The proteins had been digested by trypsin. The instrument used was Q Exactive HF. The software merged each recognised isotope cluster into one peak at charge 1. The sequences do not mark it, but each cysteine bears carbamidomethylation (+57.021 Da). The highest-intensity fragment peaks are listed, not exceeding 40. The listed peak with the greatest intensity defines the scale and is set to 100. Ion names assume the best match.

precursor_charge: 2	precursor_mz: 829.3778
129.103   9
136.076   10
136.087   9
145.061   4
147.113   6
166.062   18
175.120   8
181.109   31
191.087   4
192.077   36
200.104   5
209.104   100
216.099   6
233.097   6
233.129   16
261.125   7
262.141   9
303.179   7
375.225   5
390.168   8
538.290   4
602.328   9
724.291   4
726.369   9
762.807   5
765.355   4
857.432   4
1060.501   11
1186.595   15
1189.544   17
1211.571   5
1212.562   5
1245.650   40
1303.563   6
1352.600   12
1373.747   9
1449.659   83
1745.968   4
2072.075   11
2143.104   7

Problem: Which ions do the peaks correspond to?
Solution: {"y1 +K": 147.113, "y2 +D": 262.141, "y3 +L": 375.225, "y4 +Y": 538.290, "y6 +ST": 726.369, "y9 +GNY": 1060.501, "y10 +E": 1189.544, "y11 +Y": 1352.600, "y12 +P": 1449.659, "b2 +AH": 209.104, "y1-H2O": 129.103, "a2": 181.109, "internal-PY-CO": 233.129, "internal-PY": 261.125, "internal-PYE": 390.168, "imm(Y)": 136.076}

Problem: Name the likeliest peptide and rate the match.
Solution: AHPYEGNYSTYLDK (0.99)

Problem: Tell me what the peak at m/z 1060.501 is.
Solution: You are looking at y9 at m/z 1060.501, which corresponds to the last 9 residues (GNYSTYLDK), charge 1+.

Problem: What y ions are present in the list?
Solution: y1, y2, y3, y4, y6, y9, y10, y11 and y12.